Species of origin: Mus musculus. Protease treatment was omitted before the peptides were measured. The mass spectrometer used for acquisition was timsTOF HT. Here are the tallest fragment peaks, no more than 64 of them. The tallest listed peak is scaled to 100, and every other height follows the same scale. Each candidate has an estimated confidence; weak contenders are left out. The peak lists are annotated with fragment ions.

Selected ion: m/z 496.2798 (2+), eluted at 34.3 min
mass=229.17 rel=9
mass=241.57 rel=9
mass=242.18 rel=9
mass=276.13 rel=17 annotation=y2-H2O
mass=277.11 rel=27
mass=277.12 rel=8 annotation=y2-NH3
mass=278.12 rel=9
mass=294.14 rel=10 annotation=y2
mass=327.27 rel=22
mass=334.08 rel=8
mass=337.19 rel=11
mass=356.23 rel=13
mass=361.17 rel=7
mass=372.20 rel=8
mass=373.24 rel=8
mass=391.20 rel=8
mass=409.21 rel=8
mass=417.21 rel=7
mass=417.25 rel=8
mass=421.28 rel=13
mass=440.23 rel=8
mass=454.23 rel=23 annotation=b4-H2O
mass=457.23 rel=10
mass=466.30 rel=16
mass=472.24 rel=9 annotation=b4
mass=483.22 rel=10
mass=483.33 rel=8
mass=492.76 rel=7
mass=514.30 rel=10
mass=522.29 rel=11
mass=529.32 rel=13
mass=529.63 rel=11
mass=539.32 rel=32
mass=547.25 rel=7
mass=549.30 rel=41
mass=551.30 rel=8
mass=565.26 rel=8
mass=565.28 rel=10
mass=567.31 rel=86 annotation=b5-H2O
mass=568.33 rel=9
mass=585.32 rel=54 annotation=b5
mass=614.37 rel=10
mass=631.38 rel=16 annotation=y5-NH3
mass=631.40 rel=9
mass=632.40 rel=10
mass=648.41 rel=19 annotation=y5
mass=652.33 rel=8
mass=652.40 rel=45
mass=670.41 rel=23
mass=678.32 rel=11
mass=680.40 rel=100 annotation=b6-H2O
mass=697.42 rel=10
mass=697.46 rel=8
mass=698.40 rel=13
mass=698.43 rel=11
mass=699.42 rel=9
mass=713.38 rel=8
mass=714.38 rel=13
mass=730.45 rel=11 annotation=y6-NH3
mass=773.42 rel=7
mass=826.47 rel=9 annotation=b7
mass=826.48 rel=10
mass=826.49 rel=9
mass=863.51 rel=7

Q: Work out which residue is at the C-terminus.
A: F, that is, phenylalanine.

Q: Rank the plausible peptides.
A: {"EDVKLLQF": 0.99}

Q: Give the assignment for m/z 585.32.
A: Ion: b5. m/z: 585.32. Corresponds to the first 5 residues (EDVKL), charge 1+.